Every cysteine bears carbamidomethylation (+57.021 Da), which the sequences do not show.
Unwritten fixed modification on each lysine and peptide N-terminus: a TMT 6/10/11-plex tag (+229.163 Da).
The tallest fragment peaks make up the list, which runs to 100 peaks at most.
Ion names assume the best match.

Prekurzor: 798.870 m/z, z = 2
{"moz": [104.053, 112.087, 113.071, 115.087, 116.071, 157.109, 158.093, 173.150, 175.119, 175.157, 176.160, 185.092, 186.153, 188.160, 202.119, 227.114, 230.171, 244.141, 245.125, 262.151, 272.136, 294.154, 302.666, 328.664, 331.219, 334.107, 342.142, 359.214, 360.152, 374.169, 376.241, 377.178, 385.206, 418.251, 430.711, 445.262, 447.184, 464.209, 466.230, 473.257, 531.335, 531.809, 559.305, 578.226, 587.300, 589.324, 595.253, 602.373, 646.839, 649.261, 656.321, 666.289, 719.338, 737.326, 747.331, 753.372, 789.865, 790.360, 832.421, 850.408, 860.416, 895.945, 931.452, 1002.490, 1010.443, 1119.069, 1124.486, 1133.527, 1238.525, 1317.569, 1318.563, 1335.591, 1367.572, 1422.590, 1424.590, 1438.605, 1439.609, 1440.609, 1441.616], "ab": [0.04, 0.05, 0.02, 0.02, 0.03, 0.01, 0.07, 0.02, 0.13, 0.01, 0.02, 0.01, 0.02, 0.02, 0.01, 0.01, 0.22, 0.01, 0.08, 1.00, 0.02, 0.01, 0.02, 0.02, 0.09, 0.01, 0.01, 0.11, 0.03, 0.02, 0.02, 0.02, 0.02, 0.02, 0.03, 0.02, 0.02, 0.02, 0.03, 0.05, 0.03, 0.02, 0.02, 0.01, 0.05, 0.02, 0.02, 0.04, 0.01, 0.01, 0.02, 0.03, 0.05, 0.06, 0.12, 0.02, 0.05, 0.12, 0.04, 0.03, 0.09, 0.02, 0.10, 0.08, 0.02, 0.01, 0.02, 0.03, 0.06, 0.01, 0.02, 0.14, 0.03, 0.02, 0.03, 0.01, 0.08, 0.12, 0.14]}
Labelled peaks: 104.053 (imm(M)), 112.087 (imm(R-NH3)), 157.109 (y1-H2O), 158.093 (y1-NH3), 175.119 (y1), 230.171 (intact tag), 244.141 (y2-H2O), 245.125 (y2-NH3), 262.151 (y2), 331.219 (a1), 334.107 (MSD internal), 359.214 (b1), 360.152 (y3-NH3), 377.178 (y3), 445.262 (a2), 447.184 (y4-NH3), 464.209 (y4), 473.257 (b2), 559.305 (a3), 578.226 (y5-NH3), 587.300 (b3), 595.253 (y5), 649.261 (y6-NH3), 666.289 (y6), 719.338 (a4), 737.326 (y7), 747.331 (b4), 789.865 (precursor-H2O(2+)), 790.360 (precursor-NH3(2+)), 832.421 (a5), 850.408 (y8), 860.416 (b5), 931.452 (b6), 1002.490 (b7), 1010.443 (y9), 1124.486 (y10), 1133.527 (b8), 1238.525 (y11), 1317.569 (b10-H2O), 1318.563 (b10-NH3), 1335.591 (b10)
Rank 1: ENNCIAAMSDSR [high, 99%]
Formula: C59[13C]4H106N19[15N]O24S2
Calculated mass: 1595.7235 Da
Backbone bonds with an ion: 11 of 11
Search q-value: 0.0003
Species: Oreochromis niloticus
Measured neutral mass: 1595.725 Da

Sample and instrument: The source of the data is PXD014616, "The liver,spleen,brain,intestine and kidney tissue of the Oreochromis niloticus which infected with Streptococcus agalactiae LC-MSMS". Organism of origin: Oreochromis niloticus niloticus. Conditions of this sample: fraction: 5. The protease used was trypsin. The fragmentation method was HCD, and the measurements were made on Q Exactive.